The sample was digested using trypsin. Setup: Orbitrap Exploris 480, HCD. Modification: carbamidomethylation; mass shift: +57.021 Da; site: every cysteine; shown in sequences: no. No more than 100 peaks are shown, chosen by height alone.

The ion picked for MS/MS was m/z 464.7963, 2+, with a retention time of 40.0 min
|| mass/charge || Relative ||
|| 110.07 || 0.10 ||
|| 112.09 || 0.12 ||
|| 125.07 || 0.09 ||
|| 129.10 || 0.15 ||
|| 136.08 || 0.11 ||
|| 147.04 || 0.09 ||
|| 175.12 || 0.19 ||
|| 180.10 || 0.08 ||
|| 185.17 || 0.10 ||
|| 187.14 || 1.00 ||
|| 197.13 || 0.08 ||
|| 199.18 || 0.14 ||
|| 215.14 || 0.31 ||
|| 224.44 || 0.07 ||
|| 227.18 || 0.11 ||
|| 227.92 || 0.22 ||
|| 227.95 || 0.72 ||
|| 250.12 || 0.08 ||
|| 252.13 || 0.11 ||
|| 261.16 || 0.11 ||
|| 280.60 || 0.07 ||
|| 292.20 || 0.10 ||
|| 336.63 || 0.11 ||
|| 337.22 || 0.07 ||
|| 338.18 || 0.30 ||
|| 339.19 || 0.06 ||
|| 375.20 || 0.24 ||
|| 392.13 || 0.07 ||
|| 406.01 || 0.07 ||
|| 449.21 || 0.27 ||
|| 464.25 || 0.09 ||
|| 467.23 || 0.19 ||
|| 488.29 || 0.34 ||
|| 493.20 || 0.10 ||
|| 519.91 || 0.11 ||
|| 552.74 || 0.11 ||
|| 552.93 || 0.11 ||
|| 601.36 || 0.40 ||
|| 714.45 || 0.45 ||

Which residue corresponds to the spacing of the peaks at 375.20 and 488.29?
The gap equals 113.09 and corresponds to leucine or isoleucine (L/I), which has a residue mass of 113.08.

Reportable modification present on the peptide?
No.

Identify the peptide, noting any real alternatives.
TLLLLNNK [very strong]

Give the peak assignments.
129.10: y(1)-H2O+; 187.14: a(2)+; 197.13: b(2)-H2O+; 199.18: LL-CO internal; 215.14: b(2)+; 227.18: LL internal; 261.16: y(2)+; 375.20: y(3)+; 488.29: y(4)+; 601.36: y(5)+; 714.45: y(6)+

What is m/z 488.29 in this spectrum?
The signal at m/z 488.29 is annotated y(4)+: the last 4 residues (LNNK), charge 1+.